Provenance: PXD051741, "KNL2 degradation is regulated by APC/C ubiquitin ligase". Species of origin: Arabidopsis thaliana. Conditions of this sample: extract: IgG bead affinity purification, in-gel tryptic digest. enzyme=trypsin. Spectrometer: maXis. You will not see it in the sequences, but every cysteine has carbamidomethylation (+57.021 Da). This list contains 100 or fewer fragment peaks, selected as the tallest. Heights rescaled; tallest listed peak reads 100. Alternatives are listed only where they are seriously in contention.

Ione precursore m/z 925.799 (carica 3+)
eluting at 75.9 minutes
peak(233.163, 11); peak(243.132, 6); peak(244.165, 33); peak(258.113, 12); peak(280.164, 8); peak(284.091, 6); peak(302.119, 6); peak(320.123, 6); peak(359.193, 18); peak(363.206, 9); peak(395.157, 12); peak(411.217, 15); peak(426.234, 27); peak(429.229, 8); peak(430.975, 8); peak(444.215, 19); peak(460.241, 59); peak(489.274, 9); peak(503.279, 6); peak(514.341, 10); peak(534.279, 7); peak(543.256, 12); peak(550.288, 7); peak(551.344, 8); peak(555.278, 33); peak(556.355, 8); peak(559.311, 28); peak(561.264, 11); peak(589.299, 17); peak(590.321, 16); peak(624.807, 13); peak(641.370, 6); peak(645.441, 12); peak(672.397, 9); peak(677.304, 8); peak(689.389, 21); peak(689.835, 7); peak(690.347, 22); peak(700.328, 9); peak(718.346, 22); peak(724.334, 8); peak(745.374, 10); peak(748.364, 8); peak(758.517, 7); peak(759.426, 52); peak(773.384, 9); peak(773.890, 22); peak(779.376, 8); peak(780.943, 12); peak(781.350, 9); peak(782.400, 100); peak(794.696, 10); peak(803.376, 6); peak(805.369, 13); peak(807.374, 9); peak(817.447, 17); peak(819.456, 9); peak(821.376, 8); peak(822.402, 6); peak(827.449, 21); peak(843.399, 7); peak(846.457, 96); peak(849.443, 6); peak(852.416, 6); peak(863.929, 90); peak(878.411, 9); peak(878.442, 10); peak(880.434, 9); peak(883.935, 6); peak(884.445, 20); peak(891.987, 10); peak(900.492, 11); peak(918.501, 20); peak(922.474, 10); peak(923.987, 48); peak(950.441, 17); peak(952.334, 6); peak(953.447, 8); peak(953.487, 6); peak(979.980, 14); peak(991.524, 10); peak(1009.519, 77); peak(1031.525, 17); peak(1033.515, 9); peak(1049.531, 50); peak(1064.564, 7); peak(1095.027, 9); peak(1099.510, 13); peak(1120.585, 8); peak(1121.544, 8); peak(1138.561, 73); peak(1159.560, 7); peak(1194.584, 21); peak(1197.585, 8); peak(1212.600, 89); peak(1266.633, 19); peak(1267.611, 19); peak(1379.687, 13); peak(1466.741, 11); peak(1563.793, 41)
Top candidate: FLLDTVQTMYPSLQEYSSIVTDPK - 99%
PTMs: none
Chemical formula: C126H195N27O41S
Intensity explained: 65%
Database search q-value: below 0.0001
Observed mass: 2774.375 Da
Order taken from the database: F1-D4, P23-K24
Fragment matches: y2 (244.17); y3 (359.19); y4 (460.24); y5 (559.31); y6 (672.40); y7 (759.43); y8 (846.46); y9 (1009.52); y10 (1138.56); y11 (1266.63); y12 (1379.69); y12++ (690.35); y13 (1466.74); y14 (1563.79); y14++ (782.40); y15++ (863.93); y17++ (979.98); b4 (489.27); b5 (590.32); b6 (689.39); b7 (817.45); b8 (918.50); b9 (1049.53); b10 (1212.60); y9-H2O (991.52); y10-NH3 (1121.54); y10-NH3++ (561.26); y11-H2O++ (624.81); y14-H2O++ (773.38); y14-NH3++ (773.89); b8-H2O (900.49); b9-H2O (1031.53); b10-H2O (1194.58); a2 (233.16); int(PSLQ) (426.23); int(PSLQE) (555.28); int(PSLQEY) (718.35)